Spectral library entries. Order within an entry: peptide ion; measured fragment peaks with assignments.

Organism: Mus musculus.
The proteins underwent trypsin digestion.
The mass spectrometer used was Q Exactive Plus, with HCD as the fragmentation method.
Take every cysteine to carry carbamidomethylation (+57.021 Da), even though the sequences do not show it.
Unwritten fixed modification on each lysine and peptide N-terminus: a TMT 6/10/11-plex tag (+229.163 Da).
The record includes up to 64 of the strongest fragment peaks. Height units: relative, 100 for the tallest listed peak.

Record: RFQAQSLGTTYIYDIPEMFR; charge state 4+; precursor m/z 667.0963
136.075   100 imm Y
679.321   48 y5
651.359   39 b10-H2O^2
376.274   39
230.169   38 cleaved tag
248.180   32
120.081   32 imm F
660.364   23 b10^2
110.071   20
609.841   17 b9^2
175.118   17 y1
227.102   17 internal PE
197.128   16
742.397   15 b11^2 isotope
159.091   15
741.896   15 b11^2
792.405   14 y6
183.149   14 internal IP-CO
169.133   13
559.317   13 b8^2
600.837   12 b9-H2O^2
474.265   11 b6^2
642.356   11
453.226   11 y3
686.401   10
562.353   10
732.891   9 b11-H2O^2
340.164   9 y5^2
638.852   9
638.352   9
727.897   9
798.430   9
343.253   9
1070.493   8 y8
199.107   8 internal PE-CO
907.430   8 y7
185.091   8
530.807   7 b7^2
523.344   7
595.844   7
249.159   7
119.049   7
433.296   7
937.480   7 b14^2
268.165   6
358.142   6 internal PEM
629.345   6
167.081   6
305.159   6 y2-NH3
428.571   6
582.269   6 y4
158.092   6 y1-NH3
273.177   6
155.081   6
311.170   5
279.097   5 internal YD
201.123   5 internal SL
1008.559   5
101.071   5 imm Q
741.399   5
211.143   4 internal IP
456.338   4
516.809   4
312.154   4
ID confidence: 99%

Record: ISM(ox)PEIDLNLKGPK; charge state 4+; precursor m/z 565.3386
577.320   100 b3
230.169   66 cleaved tag
227.102   44 internal PE
671.924   38 y8^2
530.349   36 y3
444.307   35 y4^2
430.285   34 b2
412.275   34 b2-H2O
728.466   32 y9^2
557.869   32 y6^2
614.411   29 y7^2
199.107   27 internal PE-CO
280.158   26
376.274   24 y1
120.081   19
513.322   19 y3-NH3
473.327   18 y2
500.848   18 y5^2
343.253   18 b1
803.415   14 b5
370.212   13
485.327   12
644.380   9
715.419   9
739.417   9 b5-CH4SO
229.117   8 internal ID
248.159   8
315.258   8 a1
1031.524   7 b7
455.212   7 internal PEID
356.213   7
388.213   7
201.123   7 internal ID-CO
549.339   7 parent-CH4SO^4
489.359   7
248.180   6
294.180   6
110.071   6
559.309   6 b3-H2O
545.086   6
289.164   6
663.411   6 y8-NH3^2
386.258   5
590.407   5
402.713   5
580.543   5
228.134   4 internal LN
967.524   4 b7-CH4SO
563.354   4
176.159   4
495.312   4
282.689   4
813.498   4
133.086   4
313.243   4
343.160   4 internal DLN
711.421   4
402.255   4
576.318   4
449.299   4
959.611   4
585.391   4 internal NLK
783.982   4 y10-H2O^2
475.262   4
ID confidence: 99%